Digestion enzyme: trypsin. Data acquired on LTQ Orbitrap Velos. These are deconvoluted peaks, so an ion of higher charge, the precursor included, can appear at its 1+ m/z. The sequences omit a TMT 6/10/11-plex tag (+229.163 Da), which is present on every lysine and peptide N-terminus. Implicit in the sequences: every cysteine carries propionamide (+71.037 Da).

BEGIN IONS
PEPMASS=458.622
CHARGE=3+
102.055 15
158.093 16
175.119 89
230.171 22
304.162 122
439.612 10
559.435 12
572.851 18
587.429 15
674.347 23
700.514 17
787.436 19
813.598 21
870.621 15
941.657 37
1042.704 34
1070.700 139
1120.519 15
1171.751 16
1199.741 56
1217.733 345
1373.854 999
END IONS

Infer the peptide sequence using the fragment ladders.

In neutral form, the 3+ precursor at m/z 458.622 has a mass of 1372.844 Da.

From a start of water plus a proton (19.018), the y ions read from the C-terminal end:
y1 175.119: +156.101 = R
y2 304.162: +129.043 = E
y(n) 674.347: +370.185 = a stretch that the mass alone does not identify
y(n) 787.436: +113.089 = L/I
Going from the last y ion to the whole peptide (MH+): 586.42 = K(+229.16) with the terminal +229.16

b series, N-terminal end first, starting from the mass of a proton (1.007):
b1 587.429: +586.422 = K(+229.16) with the terminal +229.16
b2 700.514: +113.085 = L/I
b3 813.598: +113.084 = L/I
b4 870.621: +57.023 = G
b5 941.657: +71.036 = A
b6 1070.700: +129.043 = E
b7 1199.741: +129.041 = E
Gap between the last b ion and the whole peptide (MH+, less water): 156.10 = R

This spectrum was matched to KLLGAEER, which has a computed mass of 1372.844 Da. The mass differences alone cannot distinguish L from I.

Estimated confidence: high, 99%
Peak annotations: imm(E) 102.055 | y1-NH3 158.093 | y1 175.119 | intact tag 230.171 | y2 304.162 | a1 559.435 | b1 587.429 | y6 674.347 | b2 700.514 | y7 787.436 | b3 813.598 | b4 870.621 | b5 941.657 | a6 1042.704 | b6 1070.700 | a7 1171.751 | b7 1199.741 | prec 1373.854